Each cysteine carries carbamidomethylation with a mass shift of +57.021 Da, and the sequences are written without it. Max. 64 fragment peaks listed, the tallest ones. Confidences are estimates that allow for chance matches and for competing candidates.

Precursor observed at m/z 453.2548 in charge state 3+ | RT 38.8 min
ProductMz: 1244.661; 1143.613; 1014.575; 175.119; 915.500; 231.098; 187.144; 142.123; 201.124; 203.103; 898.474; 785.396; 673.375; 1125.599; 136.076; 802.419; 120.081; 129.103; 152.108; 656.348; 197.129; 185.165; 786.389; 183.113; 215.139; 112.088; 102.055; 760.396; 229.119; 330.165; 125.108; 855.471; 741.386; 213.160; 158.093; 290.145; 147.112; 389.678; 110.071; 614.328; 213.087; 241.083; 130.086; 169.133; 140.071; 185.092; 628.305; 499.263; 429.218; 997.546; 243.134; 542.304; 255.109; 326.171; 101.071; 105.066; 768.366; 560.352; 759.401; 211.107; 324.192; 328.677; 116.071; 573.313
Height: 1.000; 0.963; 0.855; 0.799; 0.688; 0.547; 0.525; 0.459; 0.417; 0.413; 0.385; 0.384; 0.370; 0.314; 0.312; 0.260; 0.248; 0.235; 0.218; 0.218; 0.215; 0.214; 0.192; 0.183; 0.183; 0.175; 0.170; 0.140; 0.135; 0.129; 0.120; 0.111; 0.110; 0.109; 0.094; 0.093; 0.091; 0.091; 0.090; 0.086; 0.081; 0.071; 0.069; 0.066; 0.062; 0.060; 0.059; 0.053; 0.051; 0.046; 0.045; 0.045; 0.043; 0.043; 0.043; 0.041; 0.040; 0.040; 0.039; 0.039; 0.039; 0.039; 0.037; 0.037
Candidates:
* LTEVIENLRDR (near certain)
Formula: C57H100N18O20; Explained intensity: 75%; Backbone bonds with an ion: 8 of 10; Protein match: Major capsid protein E (FUT82_00560, A0A0B7GZV8); Residues: 117-127; Neutral mass: 1356.743 Da; Residues the ladder does not order: N7-R9
Peak identities:
* 102.055 = imm. E
* 112.088 = imm. R-NH3
* 158.093 = y1-NH3
* 175.119 = y1
* 185.165 = internal VI-CO
* 187.144 = a2
* 197.129 = b2-H2O
* 201.124 = internal EV-CO
* 203.103 = internal TE-CO
* 211.107 = internal EV-H2O
* 213.087 = internal TE-H2O
* 213.160 = internal VI
* 215.139 = b2
* 229.119 = internal EV
* 231.098 = internal TE
* 243.134 = internal IE
* 290.145 = y2
* 326.171 = b3-H2O
* 328.677 = y5-NH3 2+
* 330.165 = internal TEV
* 429.218 = y3-NH3
* 499.263 = internal NLRD
* 542.304 = y4-NH3
* 656.348 = y5-NH3
* 673.375 = y5
* 785.396 = y6-NH3
* 802.419 = y6
* 898.474 = y7-NH3
* 915.500 = y7
* 997.546 = y8-NH3
* 1014.575 = y8
* 1125.599 = y9-H2O
* 1143.613 = y9
* 1244.661 = y10

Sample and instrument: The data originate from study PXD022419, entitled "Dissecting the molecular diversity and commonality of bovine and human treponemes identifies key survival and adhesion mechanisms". Cell pellets lysed in SDS/DTT with heating and sonication, FASP digestion with trypsin, desalted; nanoLC on a 50 cm C18 column with a 90 min gradient; Q Exactive data-dependent top-10 HCD. Digestion was done with trypsin. Data acquired on Q Exactive.